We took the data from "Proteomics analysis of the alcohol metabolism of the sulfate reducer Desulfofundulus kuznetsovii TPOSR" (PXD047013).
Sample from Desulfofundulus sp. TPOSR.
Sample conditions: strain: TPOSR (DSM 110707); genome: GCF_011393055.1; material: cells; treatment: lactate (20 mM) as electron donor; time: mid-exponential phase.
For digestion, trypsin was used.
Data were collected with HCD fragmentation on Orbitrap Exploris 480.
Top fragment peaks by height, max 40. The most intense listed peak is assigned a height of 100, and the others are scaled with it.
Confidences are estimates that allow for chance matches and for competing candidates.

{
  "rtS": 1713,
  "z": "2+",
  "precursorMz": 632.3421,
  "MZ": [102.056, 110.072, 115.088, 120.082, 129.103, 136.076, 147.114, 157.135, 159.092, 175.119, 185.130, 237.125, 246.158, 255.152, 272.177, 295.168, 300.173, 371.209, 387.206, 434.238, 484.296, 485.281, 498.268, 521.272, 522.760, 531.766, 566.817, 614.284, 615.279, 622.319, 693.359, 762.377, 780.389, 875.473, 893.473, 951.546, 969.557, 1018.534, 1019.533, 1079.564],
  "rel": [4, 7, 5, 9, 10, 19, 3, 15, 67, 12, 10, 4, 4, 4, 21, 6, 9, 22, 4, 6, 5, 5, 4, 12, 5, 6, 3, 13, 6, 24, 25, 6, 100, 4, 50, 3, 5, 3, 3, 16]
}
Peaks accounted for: y1 at 175.119, y4 at 434.238, y5 at 521.272, y6 at 622.319, y7 at 693.359, y8 at 780.389, y9 at 893.473, y10 at 1079.564, b2 at 185.130, b3 at 371.209, b4 at 484.296, y8-18 at 762.377, y9-18 at 875.473, y10-17^2 at 531.766, a2 at 157.135, internal-LW-28 at 272.177, internal-LW at 300.173, internal-WLS at 387.206, W immonium at 159.092
Proposed peptide: ALWLSATSGTTR, secure
Mods: none
Formula: C55H90N16O18
Error: +6.1 ppm
Matched intensity: 77%
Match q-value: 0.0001
Protein: Transcriptional regulator, GntR family (SAMN02745219_00333, A0A1M6B7C8)
Location: 185-196
Precursor neutral mass: 1262.670 Da
Residues whose order the peaks leave open: A1-L2, G9-T11